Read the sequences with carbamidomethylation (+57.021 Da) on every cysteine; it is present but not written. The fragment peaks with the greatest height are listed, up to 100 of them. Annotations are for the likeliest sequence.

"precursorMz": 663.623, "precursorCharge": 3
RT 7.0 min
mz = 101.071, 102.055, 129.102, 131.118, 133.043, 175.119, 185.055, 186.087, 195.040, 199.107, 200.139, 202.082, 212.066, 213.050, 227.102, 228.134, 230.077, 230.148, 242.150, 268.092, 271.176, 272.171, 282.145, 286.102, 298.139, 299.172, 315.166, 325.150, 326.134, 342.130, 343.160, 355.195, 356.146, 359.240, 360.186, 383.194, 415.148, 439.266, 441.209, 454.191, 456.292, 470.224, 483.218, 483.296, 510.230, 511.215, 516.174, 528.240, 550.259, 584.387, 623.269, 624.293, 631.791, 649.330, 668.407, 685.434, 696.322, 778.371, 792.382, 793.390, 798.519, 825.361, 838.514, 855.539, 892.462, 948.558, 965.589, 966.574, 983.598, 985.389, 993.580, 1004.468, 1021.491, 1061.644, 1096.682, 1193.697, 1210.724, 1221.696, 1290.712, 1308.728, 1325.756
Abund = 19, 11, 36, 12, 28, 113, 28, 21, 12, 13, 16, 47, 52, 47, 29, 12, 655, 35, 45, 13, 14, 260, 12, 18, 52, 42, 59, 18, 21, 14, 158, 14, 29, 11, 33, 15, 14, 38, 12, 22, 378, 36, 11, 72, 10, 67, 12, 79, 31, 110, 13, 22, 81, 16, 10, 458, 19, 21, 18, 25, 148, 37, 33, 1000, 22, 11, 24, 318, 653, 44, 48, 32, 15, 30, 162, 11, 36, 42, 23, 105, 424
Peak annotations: 272.171 = y2 | 175.119 = y1 | 985.389 = b8 | 825.361 = b7 | 470.224 = b4 | 1004.468 = y8 | 550.259 = y4 | 227.102 = b4-NH3 2+ | 133.043 = Imm-C(cam) | 778.371 = y6 | 696.322 = b6 | 649.330 = y5 | 355.195 = b3 | 102.055 = Imm-E
Peptide candidates:
  KPEDPEECPEEVYDPR [90%]
Molecular formula: C84H125N21O33S
Share of listed intensity explained: 10%
Backbone bonds with an ion: 10 of 15
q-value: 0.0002
Residues the ladder does not order: K1-E3, P5-E6, P9-E10, Y13-D14

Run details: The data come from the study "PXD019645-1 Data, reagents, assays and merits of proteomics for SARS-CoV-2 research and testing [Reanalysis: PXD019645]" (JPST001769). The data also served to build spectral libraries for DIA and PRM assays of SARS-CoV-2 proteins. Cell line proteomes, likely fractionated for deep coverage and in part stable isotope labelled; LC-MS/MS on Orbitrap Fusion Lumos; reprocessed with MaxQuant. Protein digestion was performed with trypsin. The instrument in this experiment was Orbitrap Fusion Lumos.